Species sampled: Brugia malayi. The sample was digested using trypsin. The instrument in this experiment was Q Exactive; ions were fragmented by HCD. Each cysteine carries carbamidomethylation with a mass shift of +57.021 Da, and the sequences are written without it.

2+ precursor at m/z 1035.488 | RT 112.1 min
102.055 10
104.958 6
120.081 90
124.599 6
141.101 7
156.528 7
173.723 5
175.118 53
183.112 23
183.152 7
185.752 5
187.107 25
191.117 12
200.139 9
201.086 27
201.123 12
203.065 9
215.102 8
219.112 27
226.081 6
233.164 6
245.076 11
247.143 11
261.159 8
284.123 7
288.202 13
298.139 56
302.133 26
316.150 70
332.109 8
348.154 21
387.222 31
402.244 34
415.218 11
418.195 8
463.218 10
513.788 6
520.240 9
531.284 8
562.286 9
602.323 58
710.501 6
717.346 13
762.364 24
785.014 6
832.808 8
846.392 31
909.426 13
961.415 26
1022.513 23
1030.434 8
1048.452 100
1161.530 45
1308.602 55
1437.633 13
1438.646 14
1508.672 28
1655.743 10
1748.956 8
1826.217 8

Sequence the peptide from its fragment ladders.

The precursor sits at m/z 1035.488 with charge 2+, so the neutral mass is 2068.961 Da.

y ladder from the C-terminus, baseline water + proton = 19.018:
y1 175.118: +156.100 = R
y2 288.202: +113.084 = L/I
y3 402.244: +114.042 = N
y4 531.284: +129.040 = E
y5 602.323: +71.039 = A
y6 717.346: +115.023 = D
y7 846.392: +129.046 = E
y8 961.415: +115.023 = D
y9 1048.452: +87.037 = S
y10 1161.530: +113.078 = L/I
y11 1308.602: +147.072 = F
y12 1437.633: +129.031 = E
y13 1508.672: +71.039 = A
y14 1655.743: +147.071 = F
Beyond the last y ion, up to the whole peptide (MH+): 414.23 = a gap (residues unknown)

The b-ion series, read from the N-terminus, with a start of 1.007 (one proton):
b2 201.123: +200.116 = perhaps L/I + S, or T + V (order unknown)
b3 316.150: +115.027 = D
b4 415.218: +99.068 = V
b5 562.286: +147.068 = F
b7 762.364: +200.078 = perhaps A + E (order unknown)
b8 909.426: +147.062 = F
b9 1022.513: +113.087 = L/I

Sequence with mass gaps: [200.116 Da]DVFAEFLSDEDAENLR. L is written for L/I.

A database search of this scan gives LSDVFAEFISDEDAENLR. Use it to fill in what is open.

200.116 = LS (calculated 200.116)
Its calculated mass is 2068.959 Da, and the precursor gives 2068.961.

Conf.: almost certain
Labelled peaks: 175.118 y1 | 288.202 y2 | 402.244 y3 | 531.284 y4 | 602.323 y5 | 717.346 y6 | 846.392 y7 | 961.415 y8 | 1048.452 y9 | 1161.530 y10 | 1308.602 y11 | 1437.633 y12 | 1508.672 y13 | 1655.743 y14 | 201.123 b2 | 316.150 b3 | 415.218 b4 | 562.286 b5 | 762.364 b7 | 909.426 b8 | 1022.513 b9 | 1030.434 y9-H2O | 183.112 b2-H2O | 298.139 b3-H2O | 387.222 a4 | 187.107 DV-CO internal | 191.117 FA-CO internal | 201.086 AE internal | 203.065 SD internal | 215.102 DV internal | 219.112 FA internal | 233.164 FI-CO internal | 245.076 DE internal | 247.143 VF internal | 261.159 FI internal | 284.123 SDV-H2O internal | 302.133 SDV internal | 332.109 SDE internal | 348.154 FAE internal | 463.218 FISD internal | 102.055 E immonium | 120.081 F immonium | 1438.646 y12 13C